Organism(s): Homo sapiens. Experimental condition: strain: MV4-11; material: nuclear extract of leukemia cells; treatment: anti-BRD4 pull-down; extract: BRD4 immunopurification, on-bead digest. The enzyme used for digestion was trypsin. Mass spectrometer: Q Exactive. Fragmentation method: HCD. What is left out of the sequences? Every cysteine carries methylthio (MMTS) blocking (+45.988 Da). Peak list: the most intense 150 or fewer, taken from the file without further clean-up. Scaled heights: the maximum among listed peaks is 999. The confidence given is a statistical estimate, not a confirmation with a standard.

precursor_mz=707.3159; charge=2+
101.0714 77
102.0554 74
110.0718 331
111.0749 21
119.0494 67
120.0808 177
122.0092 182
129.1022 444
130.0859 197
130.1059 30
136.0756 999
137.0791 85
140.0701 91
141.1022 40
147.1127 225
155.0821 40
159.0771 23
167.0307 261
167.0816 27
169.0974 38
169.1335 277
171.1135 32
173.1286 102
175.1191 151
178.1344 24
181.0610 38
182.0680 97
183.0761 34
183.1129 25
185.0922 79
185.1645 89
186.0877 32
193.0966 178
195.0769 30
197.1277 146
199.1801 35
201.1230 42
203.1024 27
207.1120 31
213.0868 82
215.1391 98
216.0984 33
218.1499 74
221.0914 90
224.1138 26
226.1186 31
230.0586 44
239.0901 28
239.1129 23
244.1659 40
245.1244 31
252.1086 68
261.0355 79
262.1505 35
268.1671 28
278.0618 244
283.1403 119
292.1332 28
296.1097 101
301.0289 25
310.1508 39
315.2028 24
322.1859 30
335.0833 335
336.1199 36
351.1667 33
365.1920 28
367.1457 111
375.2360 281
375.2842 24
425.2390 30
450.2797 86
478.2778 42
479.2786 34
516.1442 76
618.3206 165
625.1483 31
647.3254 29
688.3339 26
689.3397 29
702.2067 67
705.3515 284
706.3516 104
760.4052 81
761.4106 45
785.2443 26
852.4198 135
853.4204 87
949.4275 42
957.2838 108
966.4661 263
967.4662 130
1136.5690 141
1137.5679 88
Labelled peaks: y1+ (175.12) | y2+ (262.15) | y3+ (375.24) | y6+ (618.32) | y7+ (705.35) | y8+ (852.42) | y9+ (966.47) | y11+ (1136.57) | b2+ (278.06) | b3+ (335.08) | y2-NH3+ (245.12) | y9-NH3+ (949.43) | b2-NH3+ (261.04) | a1+ (122.01) | int. SGA (216.10) | imm. Q (101.07) | imm. F (120.08) | y7+ M+1 (706.35) | y8+ M+1 (853.42) | y9+ M+1 (967.47) | y11+ M+1 (1137.57)
Likeliest peptide: CQGLNFSGADLSR
Posterior probability: 99%
Modified residues: only the fixed ones
Formula: C57H92N18O20S2
Calculated monoisotopic mass: 1412.6177 Da
Precursor error: -0.3 ppm
From protein: BTB/POZ domain-containing protein KCTD9 (KCTD9, Q7L273)
Organism: Homo sapiens